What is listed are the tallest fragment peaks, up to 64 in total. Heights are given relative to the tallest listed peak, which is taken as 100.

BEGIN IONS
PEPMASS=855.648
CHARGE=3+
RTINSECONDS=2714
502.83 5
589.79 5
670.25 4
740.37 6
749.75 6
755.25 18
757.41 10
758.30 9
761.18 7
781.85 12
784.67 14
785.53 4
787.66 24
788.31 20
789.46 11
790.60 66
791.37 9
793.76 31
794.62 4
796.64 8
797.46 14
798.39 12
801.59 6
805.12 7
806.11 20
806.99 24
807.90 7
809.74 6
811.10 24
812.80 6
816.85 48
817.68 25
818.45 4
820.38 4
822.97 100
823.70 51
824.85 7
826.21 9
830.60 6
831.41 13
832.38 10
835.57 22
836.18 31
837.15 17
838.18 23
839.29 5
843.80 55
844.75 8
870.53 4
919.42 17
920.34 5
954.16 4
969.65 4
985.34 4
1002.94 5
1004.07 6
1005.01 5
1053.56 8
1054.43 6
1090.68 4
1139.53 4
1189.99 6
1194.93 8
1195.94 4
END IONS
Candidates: {"VSTGDTS(+79.97)PC(+57.02)GTEDSSPAS(+79.97)PMHER": "75%", "VSTGDTS(+79.97)PC(+57.02)GTEDSS(+79.97)PASPMHER": "5%"}
The site of the modification is ambiguous.
Measured neutral mass: 2563.922 Da
Peak labels for the first candidate:
790.60: y14²⁺
793.76: y21³⁺
822.97: precursor-H3PO4³⁺
836.18: y6
837.15: y6+i
919.42: y16²⁺
985.34: b9
1002.94: y17²⁺
1053.56: y18²⁺
1139.53: y20²⁺
1189.99: y21²⁺

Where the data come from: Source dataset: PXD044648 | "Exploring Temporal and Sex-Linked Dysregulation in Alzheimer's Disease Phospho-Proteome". Organism(s): Mus musculus. Sample details: material: hippocampus; time: 9 months of age; extract: TiO2-enriched phosphopeptides. Digestion was done with trypsin. The measurements used LTQ Orbitrap Elite as the mass spectrometer and CID for fragmentation. Low-resolution MS/MS; allow 0.5 m/z on fragment masses.